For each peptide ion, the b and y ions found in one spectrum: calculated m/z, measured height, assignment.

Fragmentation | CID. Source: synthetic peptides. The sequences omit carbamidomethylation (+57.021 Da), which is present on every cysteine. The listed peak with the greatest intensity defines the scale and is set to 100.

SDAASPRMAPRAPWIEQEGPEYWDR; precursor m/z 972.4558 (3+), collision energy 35
mz 570.783 abund 10 = b11²⁺
mz 639.289 abund 25 = y4
mz 768.331 abund 10 = y5
mz 804.360 abund 5 = y12²⁺
mz 865.384 abund 10 = y6
mz 868.930 abund 15 = b16²⁺
mz 887.404 abund 5 = b9
mz 922.405 abund 40 = y7
mz 997.481 abund 20 = b18²⁺
mz 1014.982 abund 10 = y16²⁺
mz 1025.992 abund 10 = b19²⁺
mz 1050.500 abund 10 = y17²⁺
mz 1051.448 abund 10 = y8
mz 1116.021 abund 15 = y18²⁺
mz 1139.039 abund 50 = b21²⁺
mz 1179.506 abund 15 = y9
mz 1220.571 abund 15 = b22²⁺
mz 1308.648 abund 10 = b13
mz 1313.611 abund 5 = b23²⁺
mz 1371.124 abund 100 = b24²⁺
mz 1704.765 abund 5 = y13

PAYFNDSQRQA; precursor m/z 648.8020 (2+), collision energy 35
mz 218.114 abund 2 = y2
mz 332.160 abund 23 = b3
mz 374.215 abund 21 = y3
mz 479.229 abund 14 = b4
mz 483.225 abund 5 = y8²⁺
mz 502.273 abund 14 = y4
mz 540.249 abund 21 = b9²⁺
mz 564.757 abund 16 = y9²⁺
mz 589.305 abund 53 = y5
mz 593.272 abund 15 = b5
mz 600.276 abund 9 = y10²⁺
mz 604.278 abund 100 = b10²⁺
mz 704.332 abund 26 = y6
mz 708.299 abund 32 = b6
mz 795.331 abund 4 = b7
mz 818.375 abund 63 = y7
mz 923.389 abund 6 = b8
mz 965.444 abund 54 = y8
mz 1079.490 abund 12 = b9
mz 1128.507 abund 47 = y9
mz 1199.544 abund 7 = y10

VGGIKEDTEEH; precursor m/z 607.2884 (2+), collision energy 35
mz 214.119 abund 12 = b3
mz 228.152 abund 3 = b5²⁺
mz 285.119 abund 19 = y2
mz 327.203 abund 7 = b4
mz 414.162 abund 5 = y3
mz 444.191 abund 13 = y7²⁺
mz 455.298 abund 11 = b5
mz 500.733 abund 9 = y8²⁺
mz 515.210 abund 49 = y4
mz 529.243 abund 57 = y9²⁺
mz 557.754 abund 58 = y10²⁺
mz 584.340 abund 46 = b6
mz 630.237 abund 18 = y5
mz 699.367 abund 48 = b7
mz 759.279 abund 38 = y6
mz 800.415 abund 14 = b8
mz 887.374 abund 48 = y7
mz 929.457 abund 63 = b9
mz 1057.480 abund 2 = y9
mz 1058.500 abund 100 = b10
mz 1114.501 abund 2 = y10